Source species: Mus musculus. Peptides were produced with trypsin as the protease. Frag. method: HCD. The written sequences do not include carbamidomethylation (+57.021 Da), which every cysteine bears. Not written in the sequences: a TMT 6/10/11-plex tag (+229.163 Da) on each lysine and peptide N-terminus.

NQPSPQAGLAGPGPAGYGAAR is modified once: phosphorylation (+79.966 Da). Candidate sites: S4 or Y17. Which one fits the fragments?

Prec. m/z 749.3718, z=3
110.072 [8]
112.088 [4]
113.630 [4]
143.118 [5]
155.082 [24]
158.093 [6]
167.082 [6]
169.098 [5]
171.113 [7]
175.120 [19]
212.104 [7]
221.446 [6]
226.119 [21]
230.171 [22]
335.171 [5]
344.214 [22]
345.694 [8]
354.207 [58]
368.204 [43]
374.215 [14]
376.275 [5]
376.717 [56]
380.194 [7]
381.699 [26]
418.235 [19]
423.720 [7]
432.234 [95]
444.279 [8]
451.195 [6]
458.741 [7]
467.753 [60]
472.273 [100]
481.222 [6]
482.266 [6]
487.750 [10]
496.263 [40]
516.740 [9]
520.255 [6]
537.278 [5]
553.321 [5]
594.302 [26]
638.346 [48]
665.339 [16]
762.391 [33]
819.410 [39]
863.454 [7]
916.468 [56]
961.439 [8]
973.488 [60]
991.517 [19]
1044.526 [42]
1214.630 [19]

y10+ at 916.468, y11+ at 973.488 and y12+ at 1044.526 will fit S4 but will not fit Y17. With the modification at S4, the peptide reads NQPS(+79.97)PQAGLAGPGPAGYGAAR.

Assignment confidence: 99%
Annotated peaks:
472.273: b2+
973.488: y11+
916.468: y10+
638.346: b4-H3PO4+
1044.526: y12+
819.410: y9+
762.391: y8+
594.302: y6+
381.699: y8++
155.082: internal-GP
230.171: cleaved tag
344.214: b1+
226.119: internal-QP
175.120: y1+
1214.630: y14+
991.517: b8-H3PO4+
665.339: y7+
374.215: y4+
961.439: b6+
444.279: a2+
458.741: y10++
171.113: internal-GL
380.194: internal-PGPAG
863.454: b6-H3PO4+
212.104: internal-GPG
520.255: y5-NH3+
158.093: y1-NH3+
537.278: y5+
143.118: internal-GL-CO
169.098: internal-PA
112.088: immonium R-NH3